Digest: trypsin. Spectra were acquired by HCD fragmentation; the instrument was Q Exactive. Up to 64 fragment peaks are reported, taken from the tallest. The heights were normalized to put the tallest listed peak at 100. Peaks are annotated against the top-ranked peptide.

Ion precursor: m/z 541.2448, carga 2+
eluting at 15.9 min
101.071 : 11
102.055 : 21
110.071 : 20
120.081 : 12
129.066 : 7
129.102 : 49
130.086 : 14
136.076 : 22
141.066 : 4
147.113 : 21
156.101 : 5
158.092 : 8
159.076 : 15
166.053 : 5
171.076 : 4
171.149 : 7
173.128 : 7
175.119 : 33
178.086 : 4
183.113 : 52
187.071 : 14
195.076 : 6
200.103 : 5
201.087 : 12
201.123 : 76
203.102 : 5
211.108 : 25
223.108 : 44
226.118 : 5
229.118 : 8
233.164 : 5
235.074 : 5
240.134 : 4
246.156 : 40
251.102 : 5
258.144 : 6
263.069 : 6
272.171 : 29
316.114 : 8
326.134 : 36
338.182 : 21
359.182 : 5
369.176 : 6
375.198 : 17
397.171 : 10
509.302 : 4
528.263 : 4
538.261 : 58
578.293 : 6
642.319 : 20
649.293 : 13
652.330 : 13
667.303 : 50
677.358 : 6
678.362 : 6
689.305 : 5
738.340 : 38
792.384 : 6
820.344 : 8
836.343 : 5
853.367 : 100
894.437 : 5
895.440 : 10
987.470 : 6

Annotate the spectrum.
y1+ = 175.12; y2+ = 246.16; y3+ = 375.20; y4+ = 538.26; y5+ = 667.30; y6+ = 738.34; y7+ = 853.37; b2+ = 229.12; y1-NH3+ = 158.09; y5-H2O+ = 649.29; b2-H2O+ = 211.11; b3-H2O+ = 326.13; b4-H2O+ = 397.17; a1+ = 102.06; a2+ = 201.12; internal DA-CO = 159.08; internal DA = 187.07; internal AE = 201.09; internal DAE = 316.11; imm(Y) = 136.08

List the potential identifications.
EVDAEYEAR
Chance of being right: 0.99

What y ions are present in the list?
y1, y2, y3, y4, y5, y6 and y7.

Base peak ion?
m/z 853.367 is labelled y7+, which refers to the last 7 residues (DAEYEAR), charge 1+.

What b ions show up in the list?
b2.

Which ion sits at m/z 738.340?
Ion y6+ is the peak at m/z 738.340: the last 6 residues (AEYEAR), charge 1+.